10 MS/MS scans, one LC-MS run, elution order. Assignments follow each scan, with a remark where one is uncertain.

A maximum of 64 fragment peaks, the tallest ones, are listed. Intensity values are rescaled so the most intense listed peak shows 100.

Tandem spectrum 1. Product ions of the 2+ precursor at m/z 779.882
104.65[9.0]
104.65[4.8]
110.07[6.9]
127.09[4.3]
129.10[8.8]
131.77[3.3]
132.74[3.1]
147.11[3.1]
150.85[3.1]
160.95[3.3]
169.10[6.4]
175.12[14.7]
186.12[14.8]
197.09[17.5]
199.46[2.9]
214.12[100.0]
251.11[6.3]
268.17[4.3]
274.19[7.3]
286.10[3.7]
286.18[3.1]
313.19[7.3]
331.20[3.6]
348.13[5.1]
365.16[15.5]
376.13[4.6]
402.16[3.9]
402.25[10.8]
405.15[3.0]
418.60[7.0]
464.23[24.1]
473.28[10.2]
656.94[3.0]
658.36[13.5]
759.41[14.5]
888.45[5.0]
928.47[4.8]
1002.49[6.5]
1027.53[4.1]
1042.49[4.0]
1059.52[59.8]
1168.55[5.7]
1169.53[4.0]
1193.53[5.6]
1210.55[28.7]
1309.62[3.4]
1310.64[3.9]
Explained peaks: -
Sequences that fit: unknown

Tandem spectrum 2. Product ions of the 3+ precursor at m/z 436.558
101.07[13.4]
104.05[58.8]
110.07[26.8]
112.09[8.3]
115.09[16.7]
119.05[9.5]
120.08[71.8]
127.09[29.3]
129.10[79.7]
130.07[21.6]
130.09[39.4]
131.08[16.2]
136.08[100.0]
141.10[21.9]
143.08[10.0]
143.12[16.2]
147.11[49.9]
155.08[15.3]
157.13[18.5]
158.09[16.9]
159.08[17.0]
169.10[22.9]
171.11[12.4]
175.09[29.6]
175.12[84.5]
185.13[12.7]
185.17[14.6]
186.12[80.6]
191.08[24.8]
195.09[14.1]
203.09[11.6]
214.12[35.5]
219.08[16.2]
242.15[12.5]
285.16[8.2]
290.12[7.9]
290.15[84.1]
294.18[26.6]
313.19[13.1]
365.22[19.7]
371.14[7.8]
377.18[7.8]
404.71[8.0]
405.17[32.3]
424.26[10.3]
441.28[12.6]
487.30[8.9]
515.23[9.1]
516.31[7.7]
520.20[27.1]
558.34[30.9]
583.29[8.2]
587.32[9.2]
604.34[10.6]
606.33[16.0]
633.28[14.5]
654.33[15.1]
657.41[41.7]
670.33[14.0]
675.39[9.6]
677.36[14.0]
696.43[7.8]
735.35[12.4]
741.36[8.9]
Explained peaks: -
Sequences that fit: unknown

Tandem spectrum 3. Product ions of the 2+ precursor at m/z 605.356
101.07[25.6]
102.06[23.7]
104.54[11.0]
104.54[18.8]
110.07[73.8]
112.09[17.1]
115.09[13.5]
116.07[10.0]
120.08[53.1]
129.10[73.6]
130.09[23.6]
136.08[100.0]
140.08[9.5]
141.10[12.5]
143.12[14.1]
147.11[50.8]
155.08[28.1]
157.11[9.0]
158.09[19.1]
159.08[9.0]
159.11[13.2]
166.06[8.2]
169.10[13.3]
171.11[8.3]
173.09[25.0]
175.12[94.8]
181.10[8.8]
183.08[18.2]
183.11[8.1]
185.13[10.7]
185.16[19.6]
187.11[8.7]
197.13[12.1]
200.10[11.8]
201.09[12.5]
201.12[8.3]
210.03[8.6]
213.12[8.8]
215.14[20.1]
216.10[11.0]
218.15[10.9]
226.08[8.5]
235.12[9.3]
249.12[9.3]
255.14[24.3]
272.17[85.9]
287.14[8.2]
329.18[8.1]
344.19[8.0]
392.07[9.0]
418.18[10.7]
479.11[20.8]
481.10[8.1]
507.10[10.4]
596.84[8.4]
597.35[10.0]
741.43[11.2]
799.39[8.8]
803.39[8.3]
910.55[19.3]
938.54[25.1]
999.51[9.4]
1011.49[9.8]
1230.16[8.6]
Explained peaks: 175.12 y1 +R; 272.17 y2 +P; 741.43 y7; 597.35 b6; 938.54 b9 +VIE; 157.11 y1-H2O; 158.09 y1-NH3; 255.14 y2-NH3; 910.55 a9; 596.84 prec-NH3++; 101.07 imm(Q); 102.06 imm(E); 112.09 imm(R-NH3)
Sequences that fit:
1) RQALGAVIEPR, favoured, 75%

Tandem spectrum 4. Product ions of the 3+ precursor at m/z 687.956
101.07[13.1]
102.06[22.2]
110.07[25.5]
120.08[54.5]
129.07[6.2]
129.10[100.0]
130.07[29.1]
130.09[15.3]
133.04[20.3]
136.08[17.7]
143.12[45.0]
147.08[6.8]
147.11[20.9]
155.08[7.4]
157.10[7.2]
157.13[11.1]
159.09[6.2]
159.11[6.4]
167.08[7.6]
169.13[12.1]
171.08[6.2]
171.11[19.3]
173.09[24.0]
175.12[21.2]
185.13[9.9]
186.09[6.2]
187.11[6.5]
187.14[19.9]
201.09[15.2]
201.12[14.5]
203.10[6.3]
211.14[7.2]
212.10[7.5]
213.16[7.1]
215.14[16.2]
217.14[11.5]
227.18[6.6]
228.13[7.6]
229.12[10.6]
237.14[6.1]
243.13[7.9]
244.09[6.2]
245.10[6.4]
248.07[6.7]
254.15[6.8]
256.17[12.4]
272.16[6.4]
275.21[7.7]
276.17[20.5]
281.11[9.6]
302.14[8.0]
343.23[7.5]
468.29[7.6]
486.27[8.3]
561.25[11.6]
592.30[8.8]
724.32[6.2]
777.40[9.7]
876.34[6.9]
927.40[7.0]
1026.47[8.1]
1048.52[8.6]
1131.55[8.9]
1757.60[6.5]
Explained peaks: -
Sequences that fit: no confident match

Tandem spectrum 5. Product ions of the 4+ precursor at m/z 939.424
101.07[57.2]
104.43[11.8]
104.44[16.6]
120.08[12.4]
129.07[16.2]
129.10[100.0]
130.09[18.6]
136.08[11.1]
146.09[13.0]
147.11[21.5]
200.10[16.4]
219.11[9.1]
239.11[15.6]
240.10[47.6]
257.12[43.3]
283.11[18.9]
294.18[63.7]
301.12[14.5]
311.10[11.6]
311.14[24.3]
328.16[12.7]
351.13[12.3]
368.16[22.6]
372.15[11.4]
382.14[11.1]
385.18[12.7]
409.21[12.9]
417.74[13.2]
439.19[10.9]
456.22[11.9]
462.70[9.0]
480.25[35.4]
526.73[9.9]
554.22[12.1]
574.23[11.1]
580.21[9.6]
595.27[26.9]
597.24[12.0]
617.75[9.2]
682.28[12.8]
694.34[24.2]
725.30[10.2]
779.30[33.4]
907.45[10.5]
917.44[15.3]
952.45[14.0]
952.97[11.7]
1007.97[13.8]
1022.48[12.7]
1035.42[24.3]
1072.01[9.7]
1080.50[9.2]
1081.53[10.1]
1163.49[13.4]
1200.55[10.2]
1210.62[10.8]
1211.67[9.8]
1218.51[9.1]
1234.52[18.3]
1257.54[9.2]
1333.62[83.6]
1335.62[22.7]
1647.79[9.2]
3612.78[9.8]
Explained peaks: -
Sequences that fit: unassigned

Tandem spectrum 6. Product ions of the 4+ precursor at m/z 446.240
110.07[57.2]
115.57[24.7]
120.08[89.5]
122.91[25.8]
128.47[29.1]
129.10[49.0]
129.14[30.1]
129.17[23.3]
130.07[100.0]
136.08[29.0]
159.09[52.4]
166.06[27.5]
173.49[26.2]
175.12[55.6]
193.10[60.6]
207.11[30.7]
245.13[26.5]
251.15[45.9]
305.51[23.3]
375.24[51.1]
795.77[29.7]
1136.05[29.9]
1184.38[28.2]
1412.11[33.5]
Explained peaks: -
Sequences that fit: unknown

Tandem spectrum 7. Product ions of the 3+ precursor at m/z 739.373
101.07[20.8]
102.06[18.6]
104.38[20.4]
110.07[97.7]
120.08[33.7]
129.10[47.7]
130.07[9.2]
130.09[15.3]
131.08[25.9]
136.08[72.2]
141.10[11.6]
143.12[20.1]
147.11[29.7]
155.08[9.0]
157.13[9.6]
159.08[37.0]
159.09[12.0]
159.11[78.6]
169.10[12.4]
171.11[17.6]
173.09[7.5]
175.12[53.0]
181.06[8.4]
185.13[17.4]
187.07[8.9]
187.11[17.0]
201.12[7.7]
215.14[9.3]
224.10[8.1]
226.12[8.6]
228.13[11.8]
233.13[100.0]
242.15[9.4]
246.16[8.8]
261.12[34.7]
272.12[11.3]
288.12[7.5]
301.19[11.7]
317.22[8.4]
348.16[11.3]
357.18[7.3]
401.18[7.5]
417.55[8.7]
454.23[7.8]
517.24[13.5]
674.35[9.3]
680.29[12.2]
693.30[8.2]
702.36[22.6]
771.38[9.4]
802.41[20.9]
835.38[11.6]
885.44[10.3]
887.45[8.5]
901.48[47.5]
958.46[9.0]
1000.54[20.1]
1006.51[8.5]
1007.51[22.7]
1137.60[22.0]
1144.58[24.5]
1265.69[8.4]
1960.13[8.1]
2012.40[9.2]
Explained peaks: 175.12 y1 +R; 674.35 y5; 802.41 y6 +Q; 901.48 y7 +V; 1000.54 y8 +V; 1137.60 y9 +H; 885.44 y16++; 187.11 b2 +SV; 958.46 y17-NH3++; 1006.51 y18-H2O++; 169.10 b2-H2O; 159.11 a2; 348.16 int PYS; 101.07 imm(Q); 102.06 imm(E); 110.07 imm(H); 136.08 imm(Y)
Sequences that fit:
1) SVPYSASSTAQHVVQQELER, probable, 90%

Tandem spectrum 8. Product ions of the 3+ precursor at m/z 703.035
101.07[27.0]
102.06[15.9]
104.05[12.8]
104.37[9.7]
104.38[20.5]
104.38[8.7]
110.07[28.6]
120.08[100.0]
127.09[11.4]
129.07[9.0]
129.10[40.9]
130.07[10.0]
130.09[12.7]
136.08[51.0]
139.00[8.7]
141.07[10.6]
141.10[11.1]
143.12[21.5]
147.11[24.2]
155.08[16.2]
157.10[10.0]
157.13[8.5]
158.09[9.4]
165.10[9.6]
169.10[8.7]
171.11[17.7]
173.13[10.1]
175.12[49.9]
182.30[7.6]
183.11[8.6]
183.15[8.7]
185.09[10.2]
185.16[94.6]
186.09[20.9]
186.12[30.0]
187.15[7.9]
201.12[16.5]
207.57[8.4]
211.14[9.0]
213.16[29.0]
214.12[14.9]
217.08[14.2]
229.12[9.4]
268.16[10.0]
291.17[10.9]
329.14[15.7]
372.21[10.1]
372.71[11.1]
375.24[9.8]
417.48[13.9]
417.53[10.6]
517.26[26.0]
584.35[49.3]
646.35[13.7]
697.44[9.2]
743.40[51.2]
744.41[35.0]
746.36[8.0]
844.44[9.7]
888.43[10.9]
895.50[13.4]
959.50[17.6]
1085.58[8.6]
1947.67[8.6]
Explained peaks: 147.11 y1 +K; 291.17 y3 +SG; 517.26 y5 +PE; 213.16 b2 +LV; 844.44 b15++; 129.10 y1-H2O; 130.09 y1-NH3; 186.12 y2-H2O; 185.16 a2; 102.06 imm(E); 136.08 imm(Y)
Sequences that fit:
1) LVSSLSELNYLEKNPESGK, probable, 85%

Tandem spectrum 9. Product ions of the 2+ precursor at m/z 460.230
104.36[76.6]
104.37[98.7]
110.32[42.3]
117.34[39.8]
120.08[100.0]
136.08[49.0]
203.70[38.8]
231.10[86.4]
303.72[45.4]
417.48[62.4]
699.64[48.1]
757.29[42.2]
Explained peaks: 231.10 y2 +PD; 136.08 imm(Y)
Sequences that fit:
1) ANYGIGLPD, uncertain, 60%

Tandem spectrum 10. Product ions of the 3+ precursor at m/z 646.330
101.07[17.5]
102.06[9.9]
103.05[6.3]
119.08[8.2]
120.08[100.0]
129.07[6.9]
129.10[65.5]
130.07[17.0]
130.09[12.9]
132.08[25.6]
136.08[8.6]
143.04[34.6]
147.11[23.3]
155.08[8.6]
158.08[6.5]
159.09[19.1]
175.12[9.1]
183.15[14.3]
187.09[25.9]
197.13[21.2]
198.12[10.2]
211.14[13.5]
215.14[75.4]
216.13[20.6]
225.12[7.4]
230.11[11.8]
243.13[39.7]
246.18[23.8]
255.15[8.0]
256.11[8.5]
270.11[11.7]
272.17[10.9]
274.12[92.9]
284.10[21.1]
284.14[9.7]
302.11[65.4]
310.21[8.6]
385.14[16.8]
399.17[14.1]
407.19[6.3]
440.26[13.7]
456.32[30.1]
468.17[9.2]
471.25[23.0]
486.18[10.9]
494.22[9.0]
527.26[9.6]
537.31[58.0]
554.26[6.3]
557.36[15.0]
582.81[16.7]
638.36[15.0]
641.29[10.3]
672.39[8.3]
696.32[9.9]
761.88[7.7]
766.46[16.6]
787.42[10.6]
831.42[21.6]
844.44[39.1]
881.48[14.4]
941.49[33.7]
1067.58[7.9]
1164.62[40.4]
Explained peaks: 175.12 y1 +R; 272.17 y2 +P; 440.26 y4 +PA; 537.31 y5 +P; 638.36 y6 +T; 766.46 y7 +K; 881.48 y8 +D; 1067.58 y9 +W; 1164.62 y10 +P; 582.81 y10++; 761.88 y13++ +ETQ; 302.11 b2 +DW; 255.15 y2-NH3; 284.10 b2-H2O; 641.29 b10-H2O++; 274.12 a2; 399.17 int PWD; 527.26 int PWDK; 101.07 imm(Q); 102.06 imm(E); 159.09 imm(W)
Sequences that fit:
1) DWLETQPWDKTPPAPR, probable, 90%
Likely also present: ELLSKYDFPGDDTPIVK (3+, m/z 646.34): 147.11 y1; 243.13 b2; 246.18 y2; 456.32 y4; 557.36 y5; 672.39 y6; 787.42 y7; 844.44 y8; 941.49 y9

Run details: The sample was prepared from Bordetella bronchiseptica. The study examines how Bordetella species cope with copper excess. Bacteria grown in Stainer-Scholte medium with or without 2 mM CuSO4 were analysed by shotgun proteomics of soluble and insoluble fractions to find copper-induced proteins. Experimental condition: material: cells; medium: Stainer-Scholte medium. The proteins had been digested by trypsin. MS instrument: Q Exactive.